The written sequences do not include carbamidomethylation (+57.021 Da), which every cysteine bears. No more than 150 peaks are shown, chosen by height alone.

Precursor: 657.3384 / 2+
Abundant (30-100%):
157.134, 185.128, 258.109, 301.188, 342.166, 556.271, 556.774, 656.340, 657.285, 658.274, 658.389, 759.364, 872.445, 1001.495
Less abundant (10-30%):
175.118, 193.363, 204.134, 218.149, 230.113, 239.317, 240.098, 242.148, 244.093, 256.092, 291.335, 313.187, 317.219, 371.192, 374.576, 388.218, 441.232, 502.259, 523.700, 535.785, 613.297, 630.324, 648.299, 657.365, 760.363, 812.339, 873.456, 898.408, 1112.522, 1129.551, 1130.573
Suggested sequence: ALQELEQNSPGK [firm]
Formula: C55H92N16O21 | Backbone bonds with an ion: 9 of 11 | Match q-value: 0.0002 | Source protein: Elongation factor Tu (tufA, O66429) | Taxon: Aquifex aeolicus | Observed mass: 1312.662 Da | Peptide ends: one end was not made by the enzyme | Order not shown by the fragments: A1-L2, G11-K12
Annotated peaks: [(157.134, "a2"), (185.128, "b2"), (204.134, "y2"), (230.113, "internal-QE-CO"), (240.098, "internal-QE-H2O"), (242.148, "internal-LQ"), (258.109, "internal-QE"), (301.188, "y3"), (313.187, "b3"), (371.192, "y4-NH3"), (388.218, "y4"), (502.259, "y5"), (556.271, "y10-H2O²⁺"), (556.774, "y10-H2O²⁺ iso1"), (613.297, "y6-NH3"), (630.324, "y6"), (759.364, "y7"), (760.363, "y7 iso1"), (872.445, "y8"), (873.456, "y8 iso1"), (1001.495, "y9"), (1112.522, "y10-NH3"), (1129.551, "y10")]

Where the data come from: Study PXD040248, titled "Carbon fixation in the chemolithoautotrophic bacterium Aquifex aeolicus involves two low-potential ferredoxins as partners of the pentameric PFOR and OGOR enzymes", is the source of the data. The material is from Aquifex aeolicus. The sample: strain: VF5; material: cells; medium: SME mineral medium with thiosulfate under H2/CO2; time: late exponential phase; extract: total protein extract (5% SDS), S-Trap digestion. enzyme=trypsin. Instrument: Q Exactive, HCD.